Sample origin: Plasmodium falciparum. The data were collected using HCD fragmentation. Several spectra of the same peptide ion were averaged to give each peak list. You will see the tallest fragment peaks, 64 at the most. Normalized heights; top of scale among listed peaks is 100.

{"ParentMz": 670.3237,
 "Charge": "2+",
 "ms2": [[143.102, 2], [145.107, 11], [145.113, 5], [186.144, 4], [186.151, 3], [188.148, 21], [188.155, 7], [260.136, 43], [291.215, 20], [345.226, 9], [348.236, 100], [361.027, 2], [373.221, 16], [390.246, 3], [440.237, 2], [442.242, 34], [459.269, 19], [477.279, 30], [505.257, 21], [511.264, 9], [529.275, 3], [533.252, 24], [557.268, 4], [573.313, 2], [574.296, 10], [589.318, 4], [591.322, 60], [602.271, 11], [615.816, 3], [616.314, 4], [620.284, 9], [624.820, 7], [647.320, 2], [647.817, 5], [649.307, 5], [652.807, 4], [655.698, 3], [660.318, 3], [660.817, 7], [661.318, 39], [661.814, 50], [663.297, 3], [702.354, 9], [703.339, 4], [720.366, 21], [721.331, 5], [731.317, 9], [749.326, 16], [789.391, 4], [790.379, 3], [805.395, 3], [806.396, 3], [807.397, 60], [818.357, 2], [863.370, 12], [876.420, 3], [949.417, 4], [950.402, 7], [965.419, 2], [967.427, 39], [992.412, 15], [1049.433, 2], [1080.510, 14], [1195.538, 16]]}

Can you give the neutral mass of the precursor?
1338.633 Da, obtained as 2 × (m/z − 1.00728).

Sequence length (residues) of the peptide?
9 residues long.

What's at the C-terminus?
The residue is lysine (K).

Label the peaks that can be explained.
291.215 (y1); 348.236 (y2); 477.279 (y3); 591.322 (y4); 720.366 (y5); 807.397 (y6); 967.427 (y7); 1080.510 (y8); 260.136 (b1); 373.221 (b2); 533.252 (b3); 620.284 (b4); 749.326 (b5); 863.370 (b6); 992.412 (b7); 1049.433 (b8); 459.269 (y3-H2O); 573.313 (y4-H2O); 574.296 (y4-NH3); 702.354 (y5-H2O); 703.339 (y5-NH3); 789.391 (y6-H2O); 949.417 (y7-H2O); 950.402 (y7-NH3); 602.271 (b4-H2O); 731.317 (b5-H2O); 345.226 (a2); 505.257 (a3); 721.331 (a5); 661.318 (p-H2O^2+); 661.814 (p-NH3^2+); 145.107 (tag ion)

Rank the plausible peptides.
(+144.10)-DIC(+57.02)SENEGK(+144.10) - 0.99